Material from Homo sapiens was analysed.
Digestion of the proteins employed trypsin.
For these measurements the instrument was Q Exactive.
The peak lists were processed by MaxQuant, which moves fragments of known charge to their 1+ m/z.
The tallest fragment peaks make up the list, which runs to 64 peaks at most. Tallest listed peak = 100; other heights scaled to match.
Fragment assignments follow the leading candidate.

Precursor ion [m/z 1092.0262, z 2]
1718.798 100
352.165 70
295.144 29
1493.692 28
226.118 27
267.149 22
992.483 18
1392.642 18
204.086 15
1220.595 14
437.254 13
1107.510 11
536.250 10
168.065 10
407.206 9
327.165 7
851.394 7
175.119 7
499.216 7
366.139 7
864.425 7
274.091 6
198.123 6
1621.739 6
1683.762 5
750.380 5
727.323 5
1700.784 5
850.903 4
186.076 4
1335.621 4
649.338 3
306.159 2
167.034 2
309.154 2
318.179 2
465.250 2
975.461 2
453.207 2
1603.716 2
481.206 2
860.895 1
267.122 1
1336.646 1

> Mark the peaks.
y1 = 175.119; int. PQ-CO = 198.123; int. PQ = 226.118; a2 = 267.149; b2 = 295.144; y2 = 306.159; int. PQT-H2O = 309.154; int. FGL = 318.179; int. PQT = 327.165; b3 = 352.165; y3 = 407.206; a4 = 437.254; b4 = 465.250; int. PQTGD = 499.216; y4 = 536.250; y5 = 649.338; y6 = 750.380; y15-H2O^2+ = 850.903; y15-NH3^2+ = 851.394; y7 = 864.425; y8-NH3 = 975.461; y8 = 992.483; y9 = 1107.510; y10 = 1220.595; y11 = 1335.621; y12 = 1392.642; y13 = 1493.692; y14 = 1621.739; y15-H2O = 1700.784; y15 = 1718.798

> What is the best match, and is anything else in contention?
FFGLPQTGDLDQNTIETMR (99%)

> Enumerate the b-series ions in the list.
b2, b3 and b4.

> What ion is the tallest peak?
m/z 1718.798 is identified as y15, representing the last 15 residues (PQTGDLDQNTIETMR), charge 1+.